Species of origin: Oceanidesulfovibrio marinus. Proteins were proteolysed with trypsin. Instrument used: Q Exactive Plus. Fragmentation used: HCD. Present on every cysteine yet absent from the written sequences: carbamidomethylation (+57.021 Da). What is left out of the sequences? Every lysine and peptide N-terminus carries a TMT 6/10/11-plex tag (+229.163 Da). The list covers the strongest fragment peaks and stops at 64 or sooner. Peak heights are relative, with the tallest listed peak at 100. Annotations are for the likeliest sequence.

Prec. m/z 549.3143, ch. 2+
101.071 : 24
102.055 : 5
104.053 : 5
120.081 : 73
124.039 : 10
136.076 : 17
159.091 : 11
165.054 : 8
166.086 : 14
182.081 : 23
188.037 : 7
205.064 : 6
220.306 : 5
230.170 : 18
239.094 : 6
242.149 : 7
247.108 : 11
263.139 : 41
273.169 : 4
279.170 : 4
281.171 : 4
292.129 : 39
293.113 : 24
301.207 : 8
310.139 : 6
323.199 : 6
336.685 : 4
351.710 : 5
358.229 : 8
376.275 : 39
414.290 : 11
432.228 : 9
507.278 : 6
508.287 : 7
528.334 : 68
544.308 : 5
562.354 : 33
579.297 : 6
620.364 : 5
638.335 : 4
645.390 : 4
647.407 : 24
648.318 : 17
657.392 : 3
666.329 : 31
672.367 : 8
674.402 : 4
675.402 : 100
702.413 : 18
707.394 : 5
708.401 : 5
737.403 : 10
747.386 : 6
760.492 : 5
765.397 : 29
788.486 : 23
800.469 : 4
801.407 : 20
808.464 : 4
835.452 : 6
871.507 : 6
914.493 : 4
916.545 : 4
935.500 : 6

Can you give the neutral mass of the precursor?
Mass (neutral) 1096.614 Da, computed as (m/z − 1.00728) × 2.

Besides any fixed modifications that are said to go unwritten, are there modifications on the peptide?
None.

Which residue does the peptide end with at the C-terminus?
The residue is tyrosine (Y).

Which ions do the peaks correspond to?
Q immonium 101.071
F immonium 120.081
Y immonium 136.076
y1+ 182.081
whole tag 230.170
y2-H2O+ 292.129
y2-NH3+ 293.113
b1+ 301.207
y2+ 310.139
b2+ 414.290
b3+ 528.334
a4+ 647.407
b4-H2O+ 657.392
b4+ 675.402
a5+ 760.492
b5+ 788.486
b6+ 916.545

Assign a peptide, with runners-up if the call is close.
1. AINFLQY: very strong

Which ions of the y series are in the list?
y1 and y2.